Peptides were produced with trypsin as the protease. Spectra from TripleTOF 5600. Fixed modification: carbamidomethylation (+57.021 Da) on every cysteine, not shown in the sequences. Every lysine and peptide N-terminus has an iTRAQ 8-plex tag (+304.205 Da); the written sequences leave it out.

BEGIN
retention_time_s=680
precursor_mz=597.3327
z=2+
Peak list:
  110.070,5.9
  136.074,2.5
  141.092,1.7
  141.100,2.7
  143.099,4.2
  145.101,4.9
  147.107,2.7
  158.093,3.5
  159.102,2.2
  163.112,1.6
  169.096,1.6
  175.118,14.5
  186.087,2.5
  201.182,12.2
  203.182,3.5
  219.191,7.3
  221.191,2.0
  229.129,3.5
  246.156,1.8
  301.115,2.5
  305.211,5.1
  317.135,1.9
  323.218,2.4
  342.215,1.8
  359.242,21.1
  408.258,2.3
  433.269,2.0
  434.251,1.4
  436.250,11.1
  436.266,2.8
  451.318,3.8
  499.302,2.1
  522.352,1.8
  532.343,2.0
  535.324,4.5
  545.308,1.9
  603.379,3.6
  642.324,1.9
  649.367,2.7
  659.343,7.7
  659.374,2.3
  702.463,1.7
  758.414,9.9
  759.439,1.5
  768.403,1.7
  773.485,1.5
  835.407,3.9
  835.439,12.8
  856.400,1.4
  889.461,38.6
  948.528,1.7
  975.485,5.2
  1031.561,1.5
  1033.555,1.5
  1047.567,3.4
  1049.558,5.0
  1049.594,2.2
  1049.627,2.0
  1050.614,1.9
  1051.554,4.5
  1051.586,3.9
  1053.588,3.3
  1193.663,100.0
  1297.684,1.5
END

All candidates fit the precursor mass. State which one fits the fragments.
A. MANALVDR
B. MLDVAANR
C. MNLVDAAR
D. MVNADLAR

Choice D (MVNADLAR). Matches among the b and y ions: 3 for A, 3 for B, 5 for C and 11 for D.

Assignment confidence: 0.99
Fragment annotation: y1-NH3 at 158.093; y1 at 175.118; y2-NH3 at 229.129; y2 at 246.156; int(NAD) at 301.115; y3-NH3 at 342.215; y3 at 359.242; a1 at 408.258; b1 at 436.250; b2 at 535.324; y5 at 545.308; y6-NH3 at 642.324; b3 at 649.367; y6 at 659.343; y7 at 758.414; b5 at 835.439; b6 at 948.528; parent at 1193.663